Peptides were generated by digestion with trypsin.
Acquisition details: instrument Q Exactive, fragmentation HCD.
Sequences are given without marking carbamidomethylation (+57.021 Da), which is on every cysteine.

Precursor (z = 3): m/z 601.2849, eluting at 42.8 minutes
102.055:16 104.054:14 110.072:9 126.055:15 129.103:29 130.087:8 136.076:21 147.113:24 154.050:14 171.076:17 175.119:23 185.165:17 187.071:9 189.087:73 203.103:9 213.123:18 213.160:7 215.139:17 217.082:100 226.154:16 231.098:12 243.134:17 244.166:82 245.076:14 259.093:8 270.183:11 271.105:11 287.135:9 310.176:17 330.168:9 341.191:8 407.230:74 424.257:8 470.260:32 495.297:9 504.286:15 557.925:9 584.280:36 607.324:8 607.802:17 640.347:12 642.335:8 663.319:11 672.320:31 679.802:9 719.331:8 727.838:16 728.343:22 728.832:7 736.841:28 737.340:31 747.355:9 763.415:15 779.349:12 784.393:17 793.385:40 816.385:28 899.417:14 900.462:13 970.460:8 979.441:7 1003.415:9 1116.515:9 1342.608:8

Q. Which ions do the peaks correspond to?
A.
* 147.113 = y1 +K
* 244.166 = y2 +P
* 470.260 = y4 +PE
* 607.324 = y5 +H
* 763.415 = y7 +GV
* 900.462 = y8 +H
* 607.802 = y11++ +GEQ
* 672.320 = y12++ +E
* 736.841 = y13++ +E
* 793.385 = y14++ +L
* 217.082 = b2 +SE
* 330.168 = b3 +L
* 129.103 = y1-H2O
* 130.087 = y1-NH3
* 226.154 = y2-H2O
* 663.319 = y12-H2O++
* 727.838 = y13-H2O++
* 784.393 = y14-H2O++
* 189.087 = a2
* 187.071 = int(EG)
* 215.139 = int(EL-CO)
* 231.098 = int(EE-CO)
* 243.134 = int(EL)
* 259.093 = int(EE)
* 102.055 = imm. E
* 110.072 = imm. H
* 728.343 = y13-H2O++ isotope
* 737.340 = y13++ isotope

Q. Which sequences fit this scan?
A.
- SELEEGEQHGVHPEPK - 0.99

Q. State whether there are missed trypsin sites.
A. There are none.

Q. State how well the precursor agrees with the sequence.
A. We calculate m/z 601.2832, so the error is +2.8 ppm.